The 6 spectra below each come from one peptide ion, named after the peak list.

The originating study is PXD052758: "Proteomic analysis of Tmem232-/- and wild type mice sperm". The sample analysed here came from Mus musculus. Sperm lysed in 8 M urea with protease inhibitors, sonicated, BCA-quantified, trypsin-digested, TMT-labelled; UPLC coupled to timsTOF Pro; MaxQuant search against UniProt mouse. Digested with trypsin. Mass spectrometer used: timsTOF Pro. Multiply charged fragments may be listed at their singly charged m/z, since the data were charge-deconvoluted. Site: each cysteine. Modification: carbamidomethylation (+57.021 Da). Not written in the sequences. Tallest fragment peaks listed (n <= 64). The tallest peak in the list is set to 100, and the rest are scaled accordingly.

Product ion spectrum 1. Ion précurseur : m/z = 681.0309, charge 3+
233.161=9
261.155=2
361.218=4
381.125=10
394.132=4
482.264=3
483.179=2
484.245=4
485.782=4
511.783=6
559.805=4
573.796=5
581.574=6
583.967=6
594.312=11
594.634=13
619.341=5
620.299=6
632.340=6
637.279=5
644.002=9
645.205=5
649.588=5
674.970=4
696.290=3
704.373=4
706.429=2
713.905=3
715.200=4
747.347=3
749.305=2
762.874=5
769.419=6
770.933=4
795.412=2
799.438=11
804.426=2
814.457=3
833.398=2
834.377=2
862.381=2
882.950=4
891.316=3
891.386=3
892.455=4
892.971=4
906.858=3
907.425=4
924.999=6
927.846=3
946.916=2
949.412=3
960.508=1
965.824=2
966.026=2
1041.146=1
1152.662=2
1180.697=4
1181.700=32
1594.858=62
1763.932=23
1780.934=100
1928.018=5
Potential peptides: {"LFWGNQDPIRPVSEAALK": "strong"}
Share of listed intensity explained: 49%
Cleavages seen: 7 of 17
Protein's organism: Mus musculus
Observed mass: 2040.071 Da
Stretches of unproven order: N5-D7, P8-I9, P11-K18
Annotation: 814.46: y8+; 485.78: y9++; 1180.70: y11+; 769.42: y14++; 1594.86: y15+; 1780.93: y16+; 594.31: y16+++; 1928.02: y17+; 261.16: b2+; 1763.93: y16-NH3+; 882.95: b16-NH3++; 233.16: a2+

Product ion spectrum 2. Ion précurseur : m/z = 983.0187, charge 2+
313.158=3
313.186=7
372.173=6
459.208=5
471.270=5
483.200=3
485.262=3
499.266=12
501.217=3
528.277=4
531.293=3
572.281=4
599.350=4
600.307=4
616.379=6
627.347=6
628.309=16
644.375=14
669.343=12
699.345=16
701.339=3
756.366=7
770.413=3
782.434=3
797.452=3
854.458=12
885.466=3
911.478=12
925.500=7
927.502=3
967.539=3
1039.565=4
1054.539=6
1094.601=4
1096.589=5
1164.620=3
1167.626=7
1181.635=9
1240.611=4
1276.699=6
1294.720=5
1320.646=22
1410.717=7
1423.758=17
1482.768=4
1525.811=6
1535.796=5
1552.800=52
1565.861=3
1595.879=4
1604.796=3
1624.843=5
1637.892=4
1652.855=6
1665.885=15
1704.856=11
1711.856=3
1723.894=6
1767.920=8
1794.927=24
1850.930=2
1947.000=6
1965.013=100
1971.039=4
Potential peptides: {"QIALQEKNDAEGLSHLAK": "strong"}
Share of listed intensity explained: 6%
Cleavages seen: 5 of 17
Protein's organism: Mus musculus
Observed mass: 1964.023 Da
Stretches of unproven order: Q1-I2, L4-N8, D9-E11, G12-L13, S14-K18
Annotation: 1652.86: y15+; 1723.89: y16+; 313.19: b3+; 925.50: b8+; 1240.61: b11+; 1410.72: b13+

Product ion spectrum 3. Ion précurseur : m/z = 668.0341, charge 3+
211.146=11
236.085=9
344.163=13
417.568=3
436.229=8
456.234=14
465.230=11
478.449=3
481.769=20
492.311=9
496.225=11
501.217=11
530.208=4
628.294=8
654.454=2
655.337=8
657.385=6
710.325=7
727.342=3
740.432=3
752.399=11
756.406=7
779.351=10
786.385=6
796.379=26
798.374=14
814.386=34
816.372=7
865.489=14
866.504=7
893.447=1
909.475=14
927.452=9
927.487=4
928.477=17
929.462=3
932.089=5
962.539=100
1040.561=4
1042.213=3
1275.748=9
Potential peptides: {"NHYGGVVSLIPIVLDFMK": "strong"}
Share of listed intensity explained: 62%
Cleavages seen: 8 of 17
Protein's organism: Mus musculus
Observed mass: 2001.080 Da
Stretches of unproven order: N1-V6, V13-M17
Annotation: 752.40: y6+; 865.49: y7+; 962.54: y8+; 481.77: y8++; 1275.75: y11+; 628.29: b6+; 727.34: b7+; 814.39: b8+; 927.45: b9+; 1040.56: b10+; 928.48: b17++; 710.33: b7-NH3+; 796.38: b8-H2O+; 909.48: b9-H2O+; 786.39: a8+; 211.15: int IP

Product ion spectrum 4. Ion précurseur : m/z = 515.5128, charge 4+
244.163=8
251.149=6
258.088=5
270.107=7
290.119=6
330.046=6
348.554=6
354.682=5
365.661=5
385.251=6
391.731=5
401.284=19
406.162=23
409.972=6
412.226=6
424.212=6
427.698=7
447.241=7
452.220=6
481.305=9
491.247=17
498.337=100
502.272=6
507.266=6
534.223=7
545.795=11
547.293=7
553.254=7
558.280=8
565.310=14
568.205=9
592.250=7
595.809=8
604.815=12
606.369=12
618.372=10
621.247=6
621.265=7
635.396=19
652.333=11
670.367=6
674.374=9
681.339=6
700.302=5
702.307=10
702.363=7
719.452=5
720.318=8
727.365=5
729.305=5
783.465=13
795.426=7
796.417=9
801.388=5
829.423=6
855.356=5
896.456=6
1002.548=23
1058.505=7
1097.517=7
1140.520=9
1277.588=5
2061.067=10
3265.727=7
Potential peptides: {"MHHQSVLHSGYFHPLLR": "very strong"}
Share of listed intensity explained: 45%
Cleavages seen: 9 of 16
Protein's organism: Mus musculus
Observed mass: 2058.022 Da
Stretches of unproven order: M1-H3, L7-S9, G10-Y11, L15-R17
Annotation: 401.28: y3+; 498.34: y4+; 635.40: y5+; 391.73: y6++; 1002.55: y8+; 670.37: y11++; 447.24: y11+++; 406.16: b3+; 534.22: b4+; 621.27: b5+; 720.32: b6+; 1277.59: b11+; 481.31: y4-NH3+; 618.37: y5-NH3+; 604.82: y10-H2O++; 702.31: b6-H2O+; 251.15: int LH; 452.22: int HQSV

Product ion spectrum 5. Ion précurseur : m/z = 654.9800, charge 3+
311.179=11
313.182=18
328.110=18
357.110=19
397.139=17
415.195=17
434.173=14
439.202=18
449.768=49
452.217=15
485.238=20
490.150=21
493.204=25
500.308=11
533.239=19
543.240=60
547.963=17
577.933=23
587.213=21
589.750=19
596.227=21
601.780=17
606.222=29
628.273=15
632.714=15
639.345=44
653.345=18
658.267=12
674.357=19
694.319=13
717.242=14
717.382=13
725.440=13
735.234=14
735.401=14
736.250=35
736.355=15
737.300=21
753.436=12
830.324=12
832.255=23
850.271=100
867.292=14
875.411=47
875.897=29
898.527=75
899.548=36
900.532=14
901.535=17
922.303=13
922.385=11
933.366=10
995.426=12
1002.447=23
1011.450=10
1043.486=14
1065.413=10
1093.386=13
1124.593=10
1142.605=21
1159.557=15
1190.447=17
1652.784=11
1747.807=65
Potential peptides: {"SKPDDDYEDPKDVQAIK": "strong"}
Share of listed intensity explained: 27%
Cleavages seen: 6 of 16
Protein's organism: Mus musculus
Observed mass: 1961.918 Da
Stretches of unproven order: S1-K2, E8-D9, P10-K17
Annotation: 898.53: y8+; 449.77: y8++; 1142.61: y10+; 653.35: y11++; 1747.81: y15+; 313.18: b3+; 543.24: b5+; 658.27: b6+; 1065.41: b9+; 1124.59: y10-H2O+; 639.35: int PKDVQA

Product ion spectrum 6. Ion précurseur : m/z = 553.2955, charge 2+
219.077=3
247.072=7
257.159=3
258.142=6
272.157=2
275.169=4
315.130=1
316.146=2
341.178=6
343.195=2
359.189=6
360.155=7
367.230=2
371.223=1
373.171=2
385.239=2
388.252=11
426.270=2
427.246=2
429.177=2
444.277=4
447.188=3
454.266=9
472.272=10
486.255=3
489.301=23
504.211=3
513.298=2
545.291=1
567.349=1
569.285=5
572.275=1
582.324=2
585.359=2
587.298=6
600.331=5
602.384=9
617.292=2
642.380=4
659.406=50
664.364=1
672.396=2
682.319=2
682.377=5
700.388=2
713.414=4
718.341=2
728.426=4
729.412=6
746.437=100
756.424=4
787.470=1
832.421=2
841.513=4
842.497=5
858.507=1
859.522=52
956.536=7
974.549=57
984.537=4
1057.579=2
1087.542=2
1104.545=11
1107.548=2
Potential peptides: {"MDLSGITLQK": "very strong"}
Share of listed intensity explained: 80%
Cleavages seen: 8 of 9
Protein's organism: Mus musculus
Observed mass: 1104.576 Da
Stretches of unproven order: Q9-K10
Annotation: 275.17: y2+; 388.25: y3+; 489.30: y4+; 602.38: y5+; 659.41: y6+; 746.44: y7+; 859.52: y8+; 974.55: y9+; 247.07: b2+; 360.16: b3+; 447.19: b4+; 504.21: b5+; 617.29: b6+; 718.34: b7+; 257.16: y2-H2O+; 258.14: y2-NH3+; 371.22: y3-NH3+; 472.27: y4-NH3+; 585.36: y5-NH3+; 642.38: y6-NH3+; 728.43: y7-H2O+; 729.41: y7-NH3+; 841.51: y8-H2O+; 842.50: y8-NH3+; 956.54: y9-H2O+; 429.18: b4-H2O+; 219.08: a2+; 272.16: int GIT; 316.15: int DLS; 343.20: int TLQ; 359.19: int SGIT; 373.17: int DLSG